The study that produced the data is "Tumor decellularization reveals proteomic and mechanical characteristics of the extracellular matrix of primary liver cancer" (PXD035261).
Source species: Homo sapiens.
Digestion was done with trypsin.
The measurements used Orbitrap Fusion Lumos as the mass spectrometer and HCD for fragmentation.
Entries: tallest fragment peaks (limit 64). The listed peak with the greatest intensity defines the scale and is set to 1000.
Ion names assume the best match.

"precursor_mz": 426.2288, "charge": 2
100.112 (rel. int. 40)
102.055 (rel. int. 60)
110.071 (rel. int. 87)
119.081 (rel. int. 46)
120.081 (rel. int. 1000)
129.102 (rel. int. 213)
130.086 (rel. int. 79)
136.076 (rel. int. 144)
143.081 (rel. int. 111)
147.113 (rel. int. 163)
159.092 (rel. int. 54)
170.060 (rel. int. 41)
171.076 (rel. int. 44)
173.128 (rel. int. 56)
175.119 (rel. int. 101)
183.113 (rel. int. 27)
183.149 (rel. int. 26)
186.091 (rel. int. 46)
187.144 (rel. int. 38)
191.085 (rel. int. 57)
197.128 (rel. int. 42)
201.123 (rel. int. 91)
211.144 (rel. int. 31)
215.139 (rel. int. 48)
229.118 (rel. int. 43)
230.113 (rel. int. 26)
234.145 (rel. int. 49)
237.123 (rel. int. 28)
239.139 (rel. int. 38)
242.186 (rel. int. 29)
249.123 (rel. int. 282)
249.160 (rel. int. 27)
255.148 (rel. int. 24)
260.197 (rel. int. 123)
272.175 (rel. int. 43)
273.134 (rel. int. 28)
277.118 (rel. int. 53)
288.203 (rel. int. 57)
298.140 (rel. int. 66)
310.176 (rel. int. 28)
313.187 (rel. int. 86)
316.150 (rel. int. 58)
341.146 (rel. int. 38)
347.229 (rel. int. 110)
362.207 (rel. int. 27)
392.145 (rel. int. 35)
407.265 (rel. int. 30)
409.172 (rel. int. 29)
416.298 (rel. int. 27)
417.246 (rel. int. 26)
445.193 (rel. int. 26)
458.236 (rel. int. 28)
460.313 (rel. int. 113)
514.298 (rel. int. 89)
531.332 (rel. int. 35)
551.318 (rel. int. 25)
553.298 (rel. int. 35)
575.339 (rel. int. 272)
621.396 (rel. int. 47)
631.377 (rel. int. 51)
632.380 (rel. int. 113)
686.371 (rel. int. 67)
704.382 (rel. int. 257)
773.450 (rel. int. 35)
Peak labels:
* 147.113 = y1
* 260.197 = y2
* 347.229 = y3
* 460.313 = y4
* 575.339 = y5
* 704.382 = y6
* 277.118 = b2
* 392.145 = b3
* 129.102 = y1-H2O
* 130.086 = y1-NH3
* 242.186 = y2-H2O
* 686.371 = y6-H2O
* 249.123 = a2
* 173.128 = int. LS-CO
* 183.113 = int. LS-H2O
* 201.123 = int. LS
* 229.118 = int. DL
* 298.140 = int. DLS-H2O
* 316.150 = int. DLS
* 445.193 = int. EDLS
* 102.055 = Imm-E
* 120.081 = Imm-F
Assignment: FEDLSLK
Est. probability: 0.99
Mods: none | Chemical formula: C39H62N8O13 | Theoretical neutral mass: 850.4436 Da | Mass error: -0.7 ppm | Matched intensity: 61% | Bond coverage: 6 of 6 | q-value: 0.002 | Organism: Homo sapiens | Neutral mass: 850.443 Da | Specificity: one end was not made by the enzyme